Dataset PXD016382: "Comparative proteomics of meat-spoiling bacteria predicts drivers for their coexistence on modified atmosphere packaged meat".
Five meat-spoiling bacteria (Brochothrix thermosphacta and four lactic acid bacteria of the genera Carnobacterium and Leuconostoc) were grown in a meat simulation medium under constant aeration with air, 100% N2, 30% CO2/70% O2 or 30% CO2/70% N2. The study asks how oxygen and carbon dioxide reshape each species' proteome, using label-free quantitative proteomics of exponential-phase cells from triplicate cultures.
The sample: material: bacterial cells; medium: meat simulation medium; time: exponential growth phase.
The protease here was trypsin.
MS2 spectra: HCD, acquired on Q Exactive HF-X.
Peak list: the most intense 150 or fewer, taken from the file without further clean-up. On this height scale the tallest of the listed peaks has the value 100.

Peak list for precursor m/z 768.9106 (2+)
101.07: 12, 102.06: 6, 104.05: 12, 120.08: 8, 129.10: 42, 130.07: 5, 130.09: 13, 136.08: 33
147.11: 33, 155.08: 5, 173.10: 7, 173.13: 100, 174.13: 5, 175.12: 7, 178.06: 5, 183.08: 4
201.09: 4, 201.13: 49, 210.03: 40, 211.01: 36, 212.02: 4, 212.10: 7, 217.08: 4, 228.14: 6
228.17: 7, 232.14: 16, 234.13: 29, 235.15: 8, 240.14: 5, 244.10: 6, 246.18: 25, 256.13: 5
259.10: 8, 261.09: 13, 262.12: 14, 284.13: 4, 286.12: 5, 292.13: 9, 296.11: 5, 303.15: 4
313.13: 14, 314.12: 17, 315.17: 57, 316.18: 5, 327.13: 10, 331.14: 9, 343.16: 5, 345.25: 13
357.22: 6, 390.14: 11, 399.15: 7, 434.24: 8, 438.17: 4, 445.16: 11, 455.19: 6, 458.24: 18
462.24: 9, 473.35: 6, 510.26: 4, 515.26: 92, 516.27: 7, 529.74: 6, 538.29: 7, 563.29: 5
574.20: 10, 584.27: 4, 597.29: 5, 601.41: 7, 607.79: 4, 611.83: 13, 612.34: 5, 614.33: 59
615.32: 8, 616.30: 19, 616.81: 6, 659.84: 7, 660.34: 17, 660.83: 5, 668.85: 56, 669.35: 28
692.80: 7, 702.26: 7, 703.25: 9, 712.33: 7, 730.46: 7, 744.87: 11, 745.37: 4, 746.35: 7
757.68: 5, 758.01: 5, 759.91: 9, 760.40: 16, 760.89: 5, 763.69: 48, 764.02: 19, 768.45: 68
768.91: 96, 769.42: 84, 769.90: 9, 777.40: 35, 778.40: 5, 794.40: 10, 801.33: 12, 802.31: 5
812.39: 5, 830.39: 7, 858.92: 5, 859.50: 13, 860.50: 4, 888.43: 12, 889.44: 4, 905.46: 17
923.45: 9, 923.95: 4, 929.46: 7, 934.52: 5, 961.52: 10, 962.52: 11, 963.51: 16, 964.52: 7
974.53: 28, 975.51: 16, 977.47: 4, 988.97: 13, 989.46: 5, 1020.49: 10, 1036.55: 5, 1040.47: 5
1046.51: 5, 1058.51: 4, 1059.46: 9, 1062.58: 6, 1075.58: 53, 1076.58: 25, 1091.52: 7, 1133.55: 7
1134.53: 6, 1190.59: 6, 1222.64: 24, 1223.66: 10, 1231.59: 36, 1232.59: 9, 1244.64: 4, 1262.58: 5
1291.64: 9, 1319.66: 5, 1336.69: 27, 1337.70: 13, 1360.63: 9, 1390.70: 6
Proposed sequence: SINFTDEEQKVVK, confident, 99%
Mods: none | Molecular formula: C67H109N17O24 | Mass error: +15.3 ppm | Explained intensity: 41% | Bond coverage: 10 of 12 | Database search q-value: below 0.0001 | Source protein: Ribosome-binding ATPase YchF (ychF, A0AB35FXW4) | Organism: Leuconostoc gelidum | Precursor neutral mass: 1535.807 Da
Assignments:
| m/z | ion |
|---|---|
| 101.07 | imm Q |
| 102.06 | imm E |
| 120.08 | imm F |
| 129.10 | y1-H2O+ |
| 130.09 | y1-NH3+ |
| 147.11 | y1+ |
| 173.13 | a2+ |
| 174.13 | a2+ 13C |
| 201.13 | b2+ |
| 228.17 | y2-H2O+ |
| 246.18 | y2+ |
| 315.17 | b3+ |
| 316.18 | b3+ 13C |
| 345.25 | y3+ |
| 357.22 | y6-NH3++ |
| 434.24 | a4+ |
| 462.24 | b4+ |
| 473.35 | y4+ |
| 538.29 | y9++ |
| 563.29 | b5+ |
| 601.41 | y5+ |
| 611.83 | y10++ |
| 659.84 | y11-H2O++ |
| 660.34 | y11-NH3++ |
| 660.83 | y11-NH3++ 13C |
| 668.85 | y11++ |
| 669.35 | y11++ 13C |
| 759.91 | precursor-H2O++ |
| 760.40 | precursor-NH3++ |
| 760.89 | precursor-NH3++ 13C |
| 768.91 | precursor++ |
| 859.50 | y7+ |
| 860.50 | y7+ 13C |
| 974.53 | y8+ |
| 1075.58 | y9+ |
| 1076.58 | y9+ 13C |
| 1222.64 | y10+ |
| 1223.66 | y10+ 13C |
| 1291.64 | b11+ |
| 1319.66 | y11-NH3+ |
| 1336.69 | y11+ |
| 1337.70 | y11+ 13C |
| 1390.70 | b12+ |